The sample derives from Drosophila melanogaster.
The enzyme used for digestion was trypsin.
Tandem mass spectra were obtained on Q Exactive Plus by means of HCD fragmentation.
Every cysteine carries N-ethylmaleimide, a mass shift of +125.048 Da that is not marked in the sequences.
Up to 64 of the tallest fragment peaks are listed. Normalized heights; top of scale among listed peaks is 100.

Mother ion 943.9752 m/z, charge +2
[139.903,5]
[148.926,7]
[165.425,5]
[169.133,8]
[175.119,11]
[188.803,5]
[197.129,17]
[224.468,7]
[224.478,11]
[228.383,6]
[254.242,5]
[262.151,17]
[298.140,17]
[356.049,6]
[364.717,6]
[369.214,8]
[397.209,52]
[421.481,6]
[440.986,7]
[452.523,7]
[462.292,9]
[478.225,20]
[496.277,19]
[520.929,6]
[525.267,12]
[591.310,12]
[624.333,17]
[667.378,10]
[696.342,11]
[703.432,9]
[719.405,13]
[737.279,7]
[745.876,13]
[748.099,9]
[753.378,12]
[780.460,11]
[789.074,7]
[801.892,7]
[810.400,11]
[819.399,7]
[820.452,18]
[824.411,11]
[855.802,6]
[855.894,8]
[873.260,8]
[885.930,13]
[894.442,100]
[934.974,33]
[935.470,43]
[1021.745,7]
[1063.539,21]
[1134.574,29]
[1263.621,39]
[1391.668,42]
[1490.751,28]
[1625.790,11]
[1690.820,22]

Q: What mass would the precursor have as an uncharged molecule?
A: 1885.936 Da = 2 × (m/z − 1.00728).

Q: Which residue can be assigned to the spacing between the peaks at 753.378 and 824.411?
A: The distance between the peaks is 71.033, which fits the residue mass of alanine (A), 71.037.

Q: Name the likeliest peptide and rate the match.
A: VPAEVQEANETKLSESR
Conf.: firm
Close rivals: none found

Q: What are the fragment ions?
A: 169.133 -> a2+, 175.119 -> y1+, 197.129 -> b2+, 262.151 -> y2+, 298.140 -> int(PAE), 369.214 -> a4+, 397.209 -> b4+, 478.225 -> y4+, 496.277 -> b5+, 525.267 -> int(PAEVQ), 591.310 -> y5+, 624.333 -> b6+, 696.342 -> y12++, 719.405 -> y6+, 745.876 -> y13++, 753.378 -> b7+, 801.892 -> y14-NH3++, 810.400 -> y14++, 820.452 -> y7+, 824.411 -> b8+, 885.930 -> y16-NH3++, 894.442 -> y16++, 934.974 -> precursor-H2O++, 935.470 -> precursor-NH3++, 1063.539 -> y9+, 1134.574 -> y10+, 1263.621 -> y11+, 1391.668 -> y12+, 1490.751 -> y13+, 1625.790 -> b15+, 1690.820 -> y15+

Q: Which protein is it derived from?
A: Valine--tRNA ligase (ValRS, Q960E6), residues 1017 to 1033.

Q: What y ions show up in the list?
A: y1, y2, y4, y5, y6, y7, y9, y10, y11, y12, y13, y14, y15 and y16.

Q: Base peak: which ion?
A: m/z 894.442, ion y16++, the last 16 residues (PAEVQEANETKLSESR), charge 2+.